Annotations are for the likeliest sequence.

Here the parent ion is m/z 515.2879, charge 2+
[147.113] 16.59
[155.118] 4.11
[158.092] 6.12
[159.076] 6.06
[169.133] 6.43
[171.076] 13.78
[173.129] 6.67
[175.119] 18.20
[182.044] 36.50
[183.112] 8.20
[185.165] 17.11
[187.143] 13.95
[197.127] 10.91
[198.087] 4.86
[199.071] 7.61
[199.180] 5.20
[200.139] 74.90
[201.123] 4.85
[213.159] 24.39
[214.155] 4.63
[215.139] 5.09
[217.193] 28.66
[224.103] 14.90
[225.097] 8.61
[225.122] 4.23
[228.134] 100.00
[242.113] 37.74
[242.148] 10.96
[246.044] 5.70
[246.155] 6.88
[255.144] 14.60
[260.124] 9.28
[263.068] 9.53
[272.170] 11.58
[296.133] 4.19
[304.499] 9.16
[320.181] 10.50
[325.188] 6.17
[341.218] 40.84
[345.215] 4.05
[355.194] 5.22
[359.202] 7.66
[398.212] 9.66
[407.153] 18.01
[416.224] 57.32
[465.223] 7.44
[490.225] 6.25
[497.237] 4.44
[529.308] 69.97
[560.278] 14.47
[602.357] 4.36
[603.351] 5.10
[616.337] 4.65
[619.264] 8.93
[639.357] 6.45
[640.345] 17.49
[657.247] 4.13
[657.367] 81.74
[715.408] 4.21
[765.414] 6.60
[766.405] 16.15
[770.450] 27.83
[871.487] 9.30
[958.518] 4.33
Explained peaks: 158.092 y1-NH3, 159.076 b2, 175.119 y1, 242.113 b3-H2O, 255.144 y2-NH3, 260.124 b3, 272.170 y2, 320.181 y6-H2O 2+, 355.194 b4-H2O, 359.202 y3, 398.212 y4-H2O, 416.224 y4, 529.308 y5, 639.357 y6-H2O, 640.345 y6-NH3, 657.367 y6, 770.450 y7, 871.487 y8, 958.518 y9
Shortlist:
1. ASTLQLGSPR [0.99]
Mods: none
Theoretical neutral mass: 1028.5615 Da
Source protein: FAST kinase domain-containing protein 5, mitochondrial (FASTKD5, Q7L8L6)

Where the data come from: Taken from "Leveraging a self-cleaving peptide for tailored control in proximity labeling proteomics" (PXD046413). Origin (species): Homo sapiens. Conditions of this sample: material: cells; extract: streptavidin pull-down of biotinylated proteins. Digested with trypsin. Acquisition instrument: Q Exactive HF. Where isotope peaks gave a fragment's charge, it was converted to its singly charged m/z.